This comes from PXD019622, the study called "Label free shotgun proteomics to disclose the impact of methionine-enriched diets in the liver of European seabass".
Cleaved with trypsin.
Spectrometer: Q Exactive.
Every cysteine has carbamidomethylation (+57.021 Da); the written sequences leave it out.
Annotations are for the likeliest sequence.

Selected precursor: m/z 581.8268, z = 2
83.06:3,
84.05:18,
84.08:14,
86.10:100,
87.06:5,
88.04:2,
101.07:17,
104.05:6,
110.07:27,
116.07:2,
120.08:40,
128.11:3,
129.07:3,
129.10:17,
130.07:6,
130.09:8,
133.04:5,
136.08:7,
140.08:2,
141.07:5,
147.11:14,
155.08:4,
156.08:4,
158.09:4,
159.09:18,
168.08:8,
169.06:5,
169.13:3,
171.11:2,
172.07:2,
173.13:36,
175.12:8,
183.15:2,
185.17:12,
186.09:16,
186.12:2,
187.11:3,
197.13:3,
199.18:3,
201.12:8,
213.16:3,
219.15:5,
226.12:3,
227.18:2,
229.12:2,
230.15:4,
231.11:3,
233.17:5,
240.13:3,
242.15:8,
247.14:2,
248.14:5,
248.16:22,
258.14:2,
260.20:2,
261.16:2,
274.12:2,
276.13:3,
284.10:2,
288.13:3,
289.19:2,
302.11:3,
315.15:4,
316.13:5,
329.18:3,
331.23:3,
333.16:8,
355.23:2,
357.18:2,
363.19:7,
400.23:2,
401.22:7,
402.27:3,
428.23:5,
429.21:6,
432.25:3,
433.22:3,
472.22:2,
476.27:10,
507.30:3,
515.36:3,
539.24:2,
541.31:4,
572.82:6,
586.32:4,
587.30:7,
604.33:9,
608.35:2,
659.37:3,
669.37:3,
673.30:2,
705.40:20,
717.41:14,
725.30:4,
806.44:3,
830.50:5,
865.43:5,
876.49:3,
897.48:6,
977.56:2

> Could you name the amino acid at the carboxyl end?
K, lysine.

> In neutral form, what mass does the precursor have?
Mass (neutral) 1161.639 Da, computed as (m/z − 1.00728) × 2.

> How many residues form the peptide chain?
It has 10 residues.

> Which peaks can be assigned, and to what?
y1 +K at 147.11; y2 +T at 248.16; y3 +D at 363.19; y4 +L at 476.27; y5 +Q at 604.33; y6 +L at 717.41; y7 +L at 830.50; y8 +F at 977.56; b2 +QG at 186.09; b3 +F at 333.16; y1-H2O at 129.10; y1-NH3 at 130.09; y2-H2O at 230.15; y5-H2O at 586.32; y5-NH3 at 587.30; b2-H2O at 168.08; b2-NH3 at 169.06; b3-H2O at 315.15; b3-NH3 at 316.13; b4-H2O at 428.23; b4-NH3 at 429.21; b5-H2O at 541.31; b6-H2O at 669.37; b8-H2O at 897.48; a1 at 101.07; a2 at 158.09; precursor-H2O²⁺ at 572.82; int LL-CO at 199.18; int LD-CO at 201.12; int LL at 227.18; int LD at 229.12; int FL-CO at 233.17; int LQ at 242.15; int FL at 261.16; int LLQ at 355.23; int QLD at 357.18; Q-NH3 immonium at 84.05; K-NH3 immonium at 84.08; L/I immonium at 86.10; D immonium at 88.04; F immonium at 120.08

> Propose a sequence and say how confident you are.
{"QGFLLQLDTK": "99%"}

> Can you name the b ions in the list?
b2 and b3.

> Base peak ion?
The ion L/I immonium gives the peak at m/z 86.10; it corresponds to the immonium ion of leucine or isoleucine.